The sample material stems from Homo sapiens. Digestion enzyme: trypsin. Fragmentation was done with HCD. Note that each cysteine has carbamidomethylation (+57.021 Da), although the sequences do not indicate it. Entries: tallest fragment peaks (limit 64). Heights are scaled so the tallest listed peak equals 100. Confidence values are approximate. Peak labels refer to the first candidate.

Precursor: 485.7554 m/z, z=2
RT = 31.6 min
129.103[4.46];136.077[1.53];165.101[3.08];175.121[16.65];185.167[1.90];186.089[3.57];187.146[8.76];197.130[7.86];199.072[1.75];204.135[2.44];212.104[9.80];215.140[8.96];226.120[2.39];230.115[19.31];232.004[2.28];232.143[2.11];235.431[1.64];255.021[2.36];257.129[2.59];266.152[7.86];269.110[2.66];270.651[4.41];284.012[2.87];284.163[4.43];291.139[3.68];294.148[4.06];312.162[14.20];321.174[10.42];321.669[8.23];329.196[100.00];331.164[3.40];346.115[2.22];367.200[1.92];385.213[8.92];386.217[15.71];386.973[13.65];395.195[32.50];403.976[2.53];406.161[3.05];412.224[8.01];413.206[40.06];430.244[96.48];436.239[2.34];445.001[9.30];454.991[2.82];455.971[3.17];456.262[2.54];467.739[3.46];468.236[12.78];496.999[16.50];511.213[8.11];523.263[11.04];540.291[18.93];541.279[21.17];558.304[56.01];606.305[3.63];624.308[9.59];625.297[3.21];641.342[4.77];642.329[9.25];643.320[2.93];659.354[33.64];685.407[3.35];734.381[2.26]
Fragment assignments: 175.121 = y1 +R, 232.143 = y2 +G, 329.196 = y3 +P, 430.244 = y4 +T, 558.304 = y5 +Q, 659.354 = y6 +T, 199.072 = b2 +[Gln->pyro-Glu]-QS, 312.162 = b3 +L, 413.206 = b4 +T, 540.291 = y5-H2O, 541.279 = y5-NH3, 270.651 = y5-H2O^2, 641.342 = y6-H2O, 642.329 = y6-NH3, 321.174 = y6-H2O^2, 321.669 = y6-NH3^2, 294.148 = b3-H2O, 395.195 = b4-H2O, 523.263 = b5-H2O, 624.308 = b6-H2O, 284.163 = a3, 385.213 = a4, 187.146 = int(LT-CO), 197.130 = int(LT-H2O), 212.104 = int(TQ-H2O), 215.140 = int(LT), 230.115 = int(TQ), 331.164 = int(TQT)
Ranking:
- [Gln->pyro-Glu]-QSLTQTPGR 99%
Mods: cyclisation to pyroglutamate on the N-terminus
Monoisotopic mass: 969.4880 Da
Precursor error: +8.5 ppm
Bond coverage: 7 of 8
Source protein: Rho GTPase-activating protein 19 (ARHGAP19, Q14CB8)
Residues: 399-407
Species: Homo sapiens